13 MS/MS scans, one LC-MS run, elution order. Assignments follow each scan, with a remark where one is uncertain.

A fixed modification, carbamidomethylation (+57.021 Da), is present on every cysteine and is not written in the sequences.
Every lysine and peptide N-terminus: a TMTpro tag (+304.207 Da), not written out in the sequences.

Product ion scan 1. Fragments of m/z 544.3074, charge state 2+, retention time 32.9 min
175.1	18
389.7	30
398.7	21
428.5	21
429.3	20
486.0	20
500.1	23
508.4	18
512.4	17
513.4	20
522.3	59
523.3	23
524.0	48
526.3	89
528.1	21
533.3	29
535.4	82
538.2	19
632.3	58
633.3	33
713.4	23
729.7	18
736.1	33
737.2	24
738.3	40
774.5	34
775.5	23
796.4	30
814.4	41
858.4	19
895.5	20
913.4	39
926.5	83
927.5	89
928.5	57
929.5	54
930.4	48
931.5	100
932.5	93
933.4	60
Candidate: GSYTTVR, probable
Peak assignments: prec-H2O 2+ (535.4), b5 (814.4), b6 (913.4), b5-H2O (796.4), b4 (713.4), b6-H2O (895.5), y1 (175.1)

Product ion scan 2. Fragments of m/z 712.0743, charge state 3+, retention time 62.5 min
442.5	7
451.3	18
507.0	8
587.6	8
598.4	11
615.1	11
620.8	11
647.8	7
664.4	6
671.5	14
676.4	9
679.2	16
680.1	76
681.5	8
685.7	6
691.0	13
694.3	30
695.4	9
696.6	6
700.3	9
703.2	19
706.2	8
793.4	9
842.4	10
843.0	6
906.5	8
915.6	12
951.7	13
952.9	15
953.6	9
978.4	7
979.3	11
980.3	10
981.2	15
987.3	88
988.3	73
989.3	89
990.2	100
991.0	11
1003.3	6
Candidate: TEEELSEEKK, probable
Peak assignments: y1 (451.3), y6 2+ (671.5), y5 2+ (615.1), b9 2+ (842.4), b4 (793.4), y3 2+ (507.0), b5 (906.5), prec-H2O 3+ (706.2), b3 (664.4)

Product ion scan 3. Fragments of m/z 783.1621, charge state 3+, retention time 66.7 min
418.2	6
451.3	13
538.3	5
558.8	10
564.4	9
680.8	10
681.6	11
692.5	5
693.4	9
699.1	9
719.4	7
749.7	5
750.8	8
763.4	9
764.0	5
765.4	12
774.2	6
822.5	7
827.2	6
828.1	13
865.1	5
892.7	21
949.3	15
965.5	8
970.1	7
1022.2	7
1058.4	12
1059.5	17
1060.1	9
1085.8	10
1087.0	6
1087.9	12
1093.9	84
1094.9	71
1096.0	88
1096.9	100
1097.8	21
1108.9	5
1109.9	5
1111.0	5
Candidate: LNKKEEELK, probable
Peak assignments: b7 2+ (892.7), b8 2+ (949.3), b6 2+ (828.1), y1 (451.3), b5 2+ (763.4), b4 2+ (699.1), y3 (693.4), y2 (564.4), y8 2+ (965.5), y4 (822.5), b1 (418.2), y6 2+ (692.5)

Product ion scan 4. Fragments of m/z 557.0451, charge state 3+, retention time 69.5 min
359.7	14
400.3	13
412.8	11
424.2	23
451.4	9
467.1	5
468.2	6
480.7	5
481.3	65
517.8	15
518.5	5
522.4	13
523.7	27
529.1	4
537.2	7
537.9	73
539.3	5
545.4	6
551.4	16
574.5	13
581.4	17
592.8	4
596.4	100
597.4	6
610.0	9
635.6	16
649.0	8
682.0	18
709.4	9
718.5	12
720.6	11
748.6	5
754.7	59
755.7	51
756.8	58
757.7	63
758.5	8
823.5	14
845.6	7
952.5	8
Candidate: KSPLLAK, probable
Peak assignments: y3 (635.6), prec-H2O 3+ (551.4), b4 2+ (517.8), b5 2+ (574.5), y2 (522.4), b2 2+ (412.8), y1 (451.4), b6 2+ (610.0), a1 (709.4), y5 (845.6), y4 (748.6), y6 2+ (467.1)

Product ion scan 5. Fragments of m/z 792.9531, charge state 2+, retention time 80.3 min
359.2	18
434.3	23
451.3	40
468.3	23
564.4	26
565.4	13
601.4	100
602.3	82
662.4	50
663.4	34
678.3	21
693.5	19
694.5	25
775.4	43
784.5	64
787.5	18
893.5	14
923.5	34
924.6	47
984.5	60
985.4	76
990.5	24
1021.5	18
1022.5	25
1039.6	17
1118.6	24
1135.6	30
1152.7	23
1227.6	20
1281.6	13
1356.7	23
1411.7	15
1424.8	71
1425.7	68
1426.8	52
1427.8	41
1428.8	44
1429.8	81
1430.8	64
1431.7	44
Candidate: EIDTEELK, probable
Peak assignments: b3 (662.4), y1 (451.3), y5 (923.5), y2 (564.4), b1 (434.3), y3 (693.5), b6 (1021.5)

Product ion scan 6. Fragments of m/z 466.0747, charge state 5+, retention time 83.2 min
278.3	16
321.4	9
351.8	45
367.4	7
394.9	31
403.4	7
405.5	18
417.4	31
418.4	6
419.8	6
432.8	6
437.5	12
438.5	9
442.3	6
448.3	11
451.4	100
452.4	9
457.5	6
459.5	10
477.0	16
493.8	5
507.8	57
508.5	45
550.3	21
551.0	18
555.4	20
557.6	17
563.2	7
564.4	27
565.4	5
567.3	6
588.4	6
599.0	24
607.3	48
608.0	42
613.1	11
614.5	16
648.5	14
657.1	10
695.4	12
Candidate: HAQFLLVNFNHIHK, secure
Peak assignments: y1 or b5 2+ (451.4), b6 2+ (507.8), y7 2+ (607.3), b4 2+ (394.9), y6 2+ (550.3), y7 3+ (405.5), b7 2+ (557.6), b8 2+ (614.5), y5 2+ (477.0), y8 2+ (657.1), b3 2+ (321.4), b1 (442.3), y2 (588.4), y4 2+ (419.8)

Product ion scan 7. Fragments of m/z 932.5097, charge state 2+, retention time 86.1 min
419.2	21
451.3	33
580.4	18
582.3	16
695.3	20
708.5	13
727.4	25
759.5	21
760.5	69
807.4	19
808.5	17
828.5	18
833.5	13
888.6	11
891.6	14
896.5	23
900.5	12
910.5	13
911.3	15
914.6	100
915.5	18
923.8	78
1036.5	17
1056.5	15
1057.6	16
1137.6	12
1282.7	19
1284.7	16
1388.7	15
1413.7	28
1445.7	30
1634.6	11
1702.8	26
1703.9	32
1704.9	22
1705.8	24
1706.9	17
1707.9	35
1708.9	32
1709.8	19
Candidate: NGPSFQTTFEK, secure
Peak assignments: prec-H2O 2+ (923.8), y1 (451.3), y10 (1445.7), b10 (1413.7), y3 (727.4), b1 (419.2), y9 2+ (695.3), b5 (807.4), y4 (828.5), y2 (580.4), b7 (1036.5), y6 (1057.6), b9 (1284.7), y9 (1388.7), b8 (1137.6)

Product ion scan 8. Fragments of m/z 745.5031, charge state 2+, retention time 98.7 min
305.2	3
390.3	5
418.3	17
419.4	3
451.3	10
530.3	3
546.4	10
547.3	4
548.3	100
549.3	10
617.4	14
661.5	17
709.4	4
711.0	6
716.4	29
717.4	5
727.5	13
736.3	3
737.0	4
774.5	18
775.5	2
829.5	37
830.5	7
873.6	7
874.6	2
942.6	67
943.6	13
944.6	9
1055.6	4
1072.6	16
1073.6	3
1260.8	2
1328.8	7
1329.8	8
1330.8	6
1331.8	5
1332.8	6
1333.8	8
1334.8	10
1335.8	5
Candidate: QLAIVLPK, outside chance; else QLAILVPK, outside chance; else LQAILVPK, outside chance
These differ by one swap of neighbours.
Peak assignments (first sequence): y2 (548.3), b6 (942.6), b5 (829.5), y3 (661.5), b3 (617.4), b6 isotope (943.6), b2 (546.4), y1 (451.3), y2 isotope (549.3), y6 (944.6), b5 isotope (830.5), y5 (873.6), b2 isotope (547.3), y2-H2O (530.3), y5 isotope (874.6)

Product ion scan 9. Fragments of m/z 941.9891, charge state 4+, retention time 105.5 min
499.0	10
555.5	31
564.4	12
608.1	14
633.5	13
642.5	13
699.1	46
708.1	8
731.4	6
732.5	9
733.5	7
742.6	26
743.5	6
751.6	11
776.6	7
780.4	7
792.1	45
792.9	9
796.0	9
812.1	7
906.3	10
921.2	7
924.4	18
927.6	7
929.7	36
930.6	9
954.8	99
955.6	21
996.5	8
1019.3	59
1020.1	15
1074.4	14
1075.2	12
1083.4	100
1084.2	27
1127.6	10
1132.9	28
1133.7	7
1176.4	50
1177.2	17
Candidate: SQMEFSISSLSVQEPSTATMTNDTRPLAK, probable
Peak assignments: y17 2+ (1083.4), y15 2+ (954.8), y16 2+ (1019.3), y19 2+ (1176.4), b14 2+ (929.7), y18 2+ (1132.9), b7 2+ (564.4), b11 2+ (751.6), b7 (1127.6), y14 2+ (906.3), y4 (732.5), b10 2+ (708.1), b6-H2O (996.5), b5 (927.6), y11 2+ (776.6), y12 2+ (812.1), b4 (780.4)

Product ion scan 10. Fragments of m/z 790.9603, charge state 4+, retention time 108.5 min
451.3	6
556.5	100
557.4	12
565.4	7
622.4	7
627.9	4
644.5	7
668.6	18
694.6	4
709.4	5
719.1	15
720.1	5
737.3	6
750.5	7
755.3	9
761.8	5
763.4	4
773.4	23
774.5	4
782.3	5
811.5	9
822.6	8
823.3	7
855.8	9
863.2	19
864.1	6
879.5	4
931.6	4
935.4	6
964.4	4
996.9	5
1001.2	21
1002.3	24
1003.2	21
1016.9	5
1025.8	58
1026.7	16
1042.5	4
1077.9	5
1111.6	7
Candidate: FGLQEQATLKPLDPVLCTLRPR, probable
Peak assignments: y9 2+ (556.5), b13 2+ (1025.8), b10 2+ (863.2), y12 2+ (719.1), b3 (622.4), b4 (750.5), y9 (1111.6), y16 2+ (1077.9), b5 (879.5)

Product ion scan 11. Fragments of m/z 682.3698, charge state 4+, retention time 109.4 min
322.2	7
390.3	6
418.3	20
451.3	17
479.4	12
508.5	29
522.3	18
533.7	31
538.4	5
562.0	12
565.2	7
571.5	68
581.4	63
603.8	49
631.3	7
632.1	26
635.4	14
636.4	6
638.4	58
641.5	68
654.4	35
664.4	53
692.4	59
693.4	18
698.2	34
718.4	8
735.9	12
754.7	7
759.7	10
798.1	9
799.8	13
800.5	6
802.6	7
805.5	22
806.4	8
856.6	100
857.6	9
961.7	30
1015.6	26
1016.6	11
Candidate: IANDHSLNHEYLPILGLAEFR, secure
Peak assignments: b12 2+ (856.6), b14 3+ (641.5), b12 3+ (571.5), y6 (692.4), b13 3+ (603.8), b16 3+ (698.2), b11 3+ (533.7), b14 2+ (961.7), y9 2+ (508.5), y9 (1015.6), y7 (805.5), b1 (418.3), y6 isotope (693.4), y4 (522.3), y3 (451.3), y5 (635.4), b11 2+ (799.8), b10 3+ (479.4), b17 3+ (735.9), y9 isotope (1016.6), b18 3+ (759.7), y7 isotope (806.4), b19 3+ (802.6), y2 (322.2), a1 (390.3), y5 isotope (636.4)

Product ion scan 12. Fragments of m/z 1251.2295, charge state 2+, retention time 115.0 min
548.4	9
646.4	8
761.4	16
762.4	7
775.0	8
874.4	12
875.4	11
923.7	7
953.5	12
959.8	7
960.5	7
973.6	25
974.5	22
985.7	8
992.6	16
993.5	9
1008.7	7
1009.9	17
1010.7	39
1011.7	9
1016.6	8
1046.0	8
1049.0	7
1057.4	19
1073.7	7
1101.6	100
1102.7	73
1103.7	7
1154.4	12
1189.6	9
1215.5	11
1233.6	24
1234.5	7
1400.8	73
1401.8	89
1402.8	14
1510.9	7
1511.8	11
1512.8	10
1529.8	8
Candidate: LLDDLVQPPTITQQSPK, secure
Peak assignments: b7 (1101.6), y10 (1400.8), b7 isotope (1102.7), b6 (973.6), b4 (761.4), y6 (992.6), b5 (874.4), y11-NH3 (1511.8), y11-NH3 isotope (1512.8), y2 (548.4), y6 isotope (993.5), y8-NH3 (1189.6), b3 (646.4), b4 isotope (762.4), y11-H2O (1510.9), a7 (1073.7)

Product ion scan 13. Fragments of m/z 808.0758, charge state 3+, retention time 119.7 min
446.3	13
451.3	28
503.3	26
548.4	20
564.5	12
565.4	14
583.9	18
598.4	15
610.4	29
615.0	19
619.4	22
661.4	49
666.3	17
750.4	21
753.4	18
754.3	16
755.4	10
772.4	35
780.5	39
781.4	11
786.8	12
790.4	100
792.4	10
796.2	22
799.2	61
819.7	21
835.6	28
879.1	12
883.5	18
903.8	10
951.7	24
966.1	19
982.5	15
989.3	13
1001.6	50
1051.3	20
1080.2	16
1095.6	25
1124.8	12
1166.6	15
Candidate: FDCGVVIAADM[+15.9949]LGSYGSLAR, probable
Peak assignments: b13 2+ (835.6), y5 (503.3), b7 (1095.6), b15-H2O 2+ (951.7), b11 2+ (750.4), y7 (753.4), b5 (883.5), y6 (666.3), b18-H2O 2+ (1080.2), b6 (982.5), b8 (1166.6), b16 2+ (989.3), y4 (446.3), b14 2+ (879.1), b19 2+ (1124.8), y8-H2O (792.4)

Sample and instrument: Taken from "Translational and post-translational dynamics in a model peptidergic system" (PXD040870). Species sampled: Rattus norvegicus. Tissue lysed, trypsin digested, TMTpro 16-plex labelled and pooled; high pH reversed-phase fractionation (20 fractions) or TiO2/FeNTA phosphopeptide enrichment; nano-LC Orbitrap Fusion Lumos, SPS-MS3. Sample details: strain: Sprague Dawley; material: supraoptic nucleus (neuronal cell bodies); group: treatments mixed within TMT plex: control and 48 h water deprivation; fraction: 13. The digesting enzyme was trypsin. Spectra were acquired by CID fragmentation; the instrument was Orbitrap Fusion Lumos. MS2 resolution: low (0.5 m/z tolerance).